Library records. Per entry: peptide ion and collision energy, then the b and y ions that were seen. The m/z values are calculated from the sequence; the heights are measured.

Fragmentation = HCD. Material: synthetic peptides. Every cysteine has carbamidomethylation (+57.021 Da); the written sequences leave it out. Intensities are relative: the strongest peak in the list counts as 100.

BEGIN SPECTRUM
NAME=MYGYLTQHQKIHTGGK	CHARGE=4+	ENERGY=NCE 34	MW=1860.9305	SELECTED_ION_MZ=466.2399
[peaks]
[147.113]=31.93 <y1>
[204.134]=13.62 <y2>
[250.135]=4.53 <y5^2+>
[261.156]=32.47 <y3>
[295.111]=11.79 <b2>
[352.133]=6.21 <b3>
[362.203]=49.61 <y4>
[412.227]=5.87 <y11^3+>
[449.921]=8.51 <y12^3+>
[499.262]=46.95 <y5>
[503.283]=57.71 <y9^2+>
[504.276]=16.64 <y13^3+>
[523.283]=7.87 <y14^3+>
[567.312]=14.29 <y10^2+>
[612.346]=25.05 <y6>
[617.836]=100.00 <y11^2+>
[674.378]=87.40 <y12^2+>
[740.441]=22.22 <y7>
[755.910]=20.09 <y13^2+>
[784.421]=55.32 <y14^2+>
[868.500]=17.07 <y8>
[1005.559]=28.44 <y9>
END SPECTRUM

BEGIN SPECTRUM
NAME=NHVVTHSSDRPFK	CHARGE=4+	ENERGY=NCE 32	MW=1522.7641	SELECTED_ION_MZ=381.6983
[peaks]
[147.113]=27.76 <y1>
[196.121]=4.65 <y3^2+>
[252.109]=100.00 <b2>
[274.171]=17.03 <y4^2+>
[294.181]=11.02 <y2>
[325.167]=26.39 <y8^3+>
[344.680]=4.43 <b6^2+>
[351.178]=65.77 <b3>
[358.849]=9.46 <y9^3+>
[375.201]=27.49 <y6^2+>
[378.520]=2.47 <b10^3+>
[388.196]=3.58 <b7^2+>
[391.234]=15.31 <y3>
[391.872]=4.97 <y10^3+>
[410.871]=1.95 <b11^3+>
[418.717]=63.67 <y7^2+>
[424.895]=6.21 <y11^3+>
[450.246]=20.54 <b4>
[459.893]=3.84 <b12^3+>
[470.581]=2.50 <y12^3+>
[487.246]=50.68 <y8^2+>
[489.225]=2.34 <b9^2+>
[537.770]=25.22 <y9^2+>
[547.335]=20.35 <y4>
[551.294]=7.92 <b5>
[587.304]=8.73 <y10^2+>
[749.394]=37.43 <y6>
[836.426]=62.45 <y7>
[973.485]=2.96 <y8>
END SPECTRUM

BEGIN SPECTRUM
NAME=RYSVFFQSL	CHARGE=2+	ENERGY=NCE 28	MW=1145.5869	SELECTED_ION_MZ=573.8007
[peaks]
[132.102]=25.27 <y1>
[219.134]=58.06 <y2>
[327.174]=3.87 <b5^2+>
[347.193]=6.23 <y3>
[400.708]=7.71 <b6^2+>
[506.272]=24.51 <b4>
[508.253]=9.42 <b8^2+>
[653.341]=100.00 <b5>
[800.409]=67.24 <b6>
[928.468]=79.59 <b7>
[1015.500]=15.72 <b8>
END SPECTRUM

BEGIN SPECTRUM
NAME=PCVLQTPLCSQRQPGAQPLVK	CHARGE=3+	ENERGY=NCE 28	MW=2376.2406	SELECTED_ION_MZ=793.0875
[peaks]
[147.113]=32.10 <y1>
[258.091]=75.29 <b2>
[357.159]=65.04 <b3>
[456.318]=28.98 <y4>
[470.243]=28.76 <b4>
[598.302]=40.06 <b5>
[699.349]=14.67 <b6>
[734.888]=12.92 <y13^2+>
[784.887]=68.26 <b13^2+>
[839.956]=100.00 <y15^2+>
[890.480]=66.60 <y16^2+>
[954.510]=62.16 <y17^2+>
[961.472]=34.91 <b17^2+>
[1011.052]=98.24 <y18^2+>
[1060.586]=73.54 <y19^2+>
END SPECTRUM